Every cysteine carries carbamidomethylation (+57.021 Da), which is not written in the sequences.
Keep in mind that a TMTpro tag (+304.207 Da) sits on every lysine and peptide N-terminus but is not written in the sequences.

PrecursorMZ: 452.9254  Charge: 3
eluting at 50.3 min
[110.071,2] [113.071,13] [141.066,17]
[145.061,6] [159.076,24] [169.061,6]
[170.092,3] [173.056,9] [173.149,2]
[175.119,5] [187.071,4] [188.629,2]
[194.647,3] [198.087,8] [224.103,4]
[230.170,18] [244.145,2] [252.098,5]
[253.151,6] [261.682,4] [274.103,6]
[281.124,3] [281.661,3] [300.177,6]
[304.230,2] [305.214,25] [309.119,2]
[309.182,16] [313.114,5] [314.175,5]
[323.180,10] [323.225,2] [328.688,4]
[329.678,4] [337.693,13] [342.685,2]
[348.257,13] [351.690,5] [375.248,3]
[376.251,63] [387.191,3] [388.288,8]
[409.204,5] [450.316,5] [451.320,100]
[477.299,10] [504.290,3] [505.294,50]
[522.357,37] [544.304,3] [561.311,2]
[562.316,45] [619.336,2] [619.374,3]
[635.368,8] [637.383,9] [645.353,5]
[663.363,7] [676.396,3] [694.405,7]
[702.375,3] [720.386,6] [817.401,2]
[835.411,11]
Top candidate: AEGTGDAK [99%]
Mods: only the fixed ones
Chemical formula: C45[13C]14H99N11[15N]4O20
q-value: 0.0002
Stretches of unproven order: none
Annotation: 141.066 -> GT-H2O internal; 145.061 -> GD-CO internal; 159.076 -> GT internal; 169.061 -> EG-H2O internal; 173.056 -> GD internal; 187.071 -> EG internal; 261.682 -> y2++; 274.103 -> TGD internal; 305.214 -> intact tag; 348.257 -> a1; 376.251 -> b1; 451.320 -> y1; 477.299 -> a2; 505.294 -> b2; 522.357 -> y2; 544.304 -> b3-H2O; 562.316 -> b3; 619.374 -> y3-H2O; 635.368 -> a4; 637.383 -> y3; 645.353 -> b4-H2O; 663.363 -> b4; 676.396 -> y4-H2O; 694.405 -> y4; 702.375 -> b5-H2O; 720.386 -> b5; 817.401 -> b6-H2O; 835.411 -> b6

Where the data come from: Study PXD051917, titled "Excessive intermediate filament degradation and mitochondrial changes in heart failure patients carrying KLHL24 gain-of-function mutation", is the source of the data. Biological source: Homo sapiens. Digestion: trypsin. Fragmentation: HCD; instrument: Orbitrap Exploris 480.